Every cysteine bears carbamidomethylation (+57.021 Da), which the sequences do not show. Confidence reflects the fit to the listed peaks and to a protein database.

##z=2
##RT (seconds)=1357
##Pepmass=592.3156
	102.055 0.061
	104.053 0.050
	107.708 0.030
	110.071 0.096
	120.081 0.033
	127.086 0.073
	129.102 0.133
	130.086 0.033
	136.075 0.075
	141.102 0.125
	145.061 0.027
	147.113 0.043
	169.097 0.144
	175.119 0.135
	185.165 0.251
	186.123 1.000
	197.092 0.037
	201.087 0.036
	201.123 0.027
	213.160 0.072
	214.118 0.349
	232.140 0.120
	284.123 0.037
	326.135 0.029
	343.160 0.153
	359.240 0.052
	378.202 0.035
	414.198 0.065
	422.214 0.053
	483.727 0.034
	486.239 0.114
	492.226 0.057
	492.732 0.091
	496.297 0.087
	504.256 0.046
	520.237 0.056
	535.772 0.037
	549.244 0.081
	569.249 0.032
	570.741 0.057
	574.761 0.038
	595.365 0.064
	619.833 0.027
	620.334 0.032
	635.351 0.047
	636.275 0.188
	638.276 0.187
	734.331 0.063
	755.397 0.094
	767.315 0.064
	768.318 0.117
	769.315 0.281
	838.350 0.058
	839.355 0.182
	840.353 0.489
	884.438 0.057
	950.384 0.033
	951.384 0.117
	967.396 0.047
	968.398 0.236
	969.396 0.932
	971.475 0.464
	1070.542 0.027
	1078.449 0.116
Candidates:
1. LVSECVHALR (0.99)
Intensity explained: 21%
Organism: Homo sapiens
Order taken from the database: A8-L9
Assignments: imm(E) = 102.055 | imm(H) = 110.071 | y_1 = 175.119 | a_2 = 185.165 | b_2 = 213.160 | y_3 = 359.240 | y_6^2 = 378.202 | y_8^2 = 486.239 | y_4 = 496.297 | y_9^2 = 535.772 | y_5 = 595.365 | y_6 = 755.397 | y_7 = 884.438 | y_8 = 971.475 | y_9 = 1070.542
Probably mixed in: NVEAMSGMEGR (2+, m/z 590.76): b_2 = 214.118 | y_2 = 232.140 | b_3 = 343.160 | b_4 = 414.198 | y_4 = 492.226 | y_5 = 549.244 | y_6 = 636.275 | y_7 = 767.315 | y_8 = 838.350 | y_9 = 967.396

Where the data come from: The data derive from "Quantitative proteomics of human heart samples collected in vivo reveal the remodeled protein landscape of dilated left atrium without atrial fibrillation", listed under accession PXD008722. In terms of species, the sample is from Homo sapiens. The sample: material: right atrium biopsy; clinical group: mitral valve regurgitation; fraction: 2. Enzymatic digestion was performed using trypsin. MS instrument: Q Exactive | fragmentation: HCD.